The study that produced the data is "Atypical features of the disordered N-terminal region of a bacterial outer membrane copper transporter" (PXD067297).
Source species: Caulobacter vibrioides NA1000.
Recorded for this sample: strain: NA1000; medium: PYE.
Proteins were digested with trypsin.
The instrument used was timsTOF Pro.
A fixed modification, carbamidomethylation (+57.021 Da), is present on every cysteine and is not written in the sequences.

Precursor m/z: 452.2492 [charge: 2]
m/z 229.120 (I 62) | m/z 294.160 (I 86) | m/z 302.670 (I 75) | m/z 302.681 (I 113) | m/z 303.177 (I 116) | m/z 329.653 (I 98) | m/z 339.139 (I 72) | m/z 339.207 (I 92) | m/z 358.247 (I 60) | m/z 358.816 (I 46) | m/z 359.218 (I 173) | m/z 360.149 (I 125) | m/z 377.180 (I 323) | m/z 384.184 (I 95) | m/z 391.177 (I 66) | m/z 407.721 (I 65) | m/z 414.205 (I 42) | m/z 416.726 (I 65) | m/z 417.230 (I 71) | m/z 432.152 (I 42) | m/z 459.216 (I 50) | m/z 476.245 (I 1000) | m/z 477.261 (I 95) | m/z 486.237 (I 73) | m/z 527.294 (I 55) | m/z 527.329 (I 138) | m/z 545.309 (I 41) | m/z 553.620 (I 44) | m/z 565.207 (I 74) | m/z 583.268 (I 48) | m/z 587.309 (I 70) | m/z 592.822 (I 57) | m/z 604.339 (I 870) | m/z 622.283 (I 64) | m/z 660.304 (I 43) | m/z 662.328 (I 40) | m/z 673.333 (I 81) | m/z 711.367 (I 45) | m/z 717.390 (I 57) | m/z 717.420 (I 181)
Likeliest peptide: ADLKVSDR (secure, 99%)
Mods: none; Molecular formula: C37H66N12O14; Theoretical neutral mass: 902.4821 Da; Precursor error: +1.9 ppm; Backbone bonds with an ion: 5 of 7; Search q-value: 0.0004; Source protein: Succinate dehydrogenase flavoprotein subunit (CCNA_03642, A0A0H3CCQ9); Location: 496-503; Stretches of unproven order: S6-R8
Fragment matches: 377.18 is y3; 476.25 is y4; 604.34 is y5; 302.67 is y5 2+; 717.42 is y6; 359.22 is y6 2+; 416.73 is y7 2+; 527.33 is b5; 360.15 is y3-NH3; 459.22 is y4-NH3; 587.31 is y5-NH3; 294.16 is y5-NH3 2+; 407.72 is y7-H2O 2+; 711.37 is b7-H2O